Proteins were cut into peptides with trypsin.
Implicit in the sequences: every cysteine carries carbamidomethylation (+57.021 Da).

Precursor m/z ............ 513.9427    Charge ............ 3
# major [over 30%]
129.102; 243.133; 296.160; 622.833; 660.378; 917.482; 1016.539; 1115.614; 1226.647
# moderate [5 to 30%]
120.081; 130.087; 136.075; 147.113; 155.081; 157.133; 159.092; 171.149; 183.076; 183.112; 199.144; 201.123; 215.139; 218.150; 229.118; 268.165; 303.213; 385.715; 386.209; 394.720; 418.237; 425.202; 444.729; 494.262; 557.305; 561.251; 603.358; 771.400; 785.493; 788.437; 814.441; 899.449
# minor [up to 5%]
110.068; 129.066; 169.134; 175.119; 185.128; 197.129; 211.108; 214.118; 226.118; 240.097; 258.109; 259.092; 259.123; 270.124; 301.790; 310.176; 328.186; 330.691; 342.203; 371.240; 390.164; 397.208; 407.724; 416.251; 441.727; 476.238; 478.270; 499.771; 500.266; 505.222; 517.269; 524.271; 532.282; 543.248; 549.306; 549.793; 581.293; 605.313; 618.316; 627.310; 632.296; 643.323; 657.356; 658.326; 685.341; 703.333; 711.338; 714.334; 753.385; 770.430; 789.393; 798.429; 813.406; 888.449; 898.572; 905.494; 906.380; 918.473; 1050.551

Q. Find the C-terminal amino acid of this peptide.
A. K, lysine.

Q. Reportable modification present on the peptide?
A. Modified: yes (cyclisation to pyroglutamate on the N-terminus).

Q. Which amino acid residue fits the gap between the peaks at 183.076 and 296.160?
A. Here the gap is 113.084, a match for leucine or isoleucine (L/I) with its residue mass of 113.084.

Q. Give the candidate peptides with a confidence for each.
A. (-17.03)-QALEVVEQGGKDRK
Confidence: 0.99

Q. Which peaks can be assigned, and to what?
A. 1016.539 [y(9)]; 1115.614 [y(10)]; 917.482 [y(8)]; 660.378 [y(6)]; 1226.647 [y(11)-H2O]; 243.133 [internal LE]; 622.833 [y(11)++]; 129.102 [y(1)-H2O]; 296.160 [b(3)]; 788.437 [y(7)]; 425.202 [b(4)]; 201.123 [internal EV-CO]; 229.118 [internal EV]; 268.165 [a(3)]; 303.213 [y(2)]; 171.149 [internal VV-CO]; 147.113 [y(1)]; 386.209 [y(7)-NH3++]; 199.144 [internal VV]; 394.720 [y(7)++]; 215.139 [internal LE-CO]; 603.358 [y(5)]; 385.715 [y(7)-H2O++]; 130.087 [y(1)-NH3]; 155.081 [a(2)]; 157.133 [internal AL-CO]; 183.076 [b(2)]; 418.237 [y(3)]; 549.793 [y(10)-NH3++]; 397.208 [a(4)]; 500.266 [y(9)-NH3++]; 310.176 [internal EVV-H2O]; 549.306 [y(10)-H2O++]; 185.128 [internal AL]; 342.203 [internal LEV]; 524.271 [b(5)]; 330.691 [y(6)++]; 240.097 [internal EQ-H2O]; 328.186 [internal EVV]; 211.108 [internal EV-H2O]; 258.109 [internal EQ]; 499.771 [y(9)-H2O++]; 770.430 [y(7)-H2O]

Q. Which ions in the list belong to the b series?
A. b2, b3, b4 and b5.

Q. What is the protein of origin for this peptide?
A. N-acetyltransferase domain-containing protein (SMACR_08179, A0A8S8ZNY6), residues 145 to 158.

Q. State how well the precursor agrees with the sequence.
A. Compared with the calculated m/z (513.9424), the error amounts to +0.6 ppm.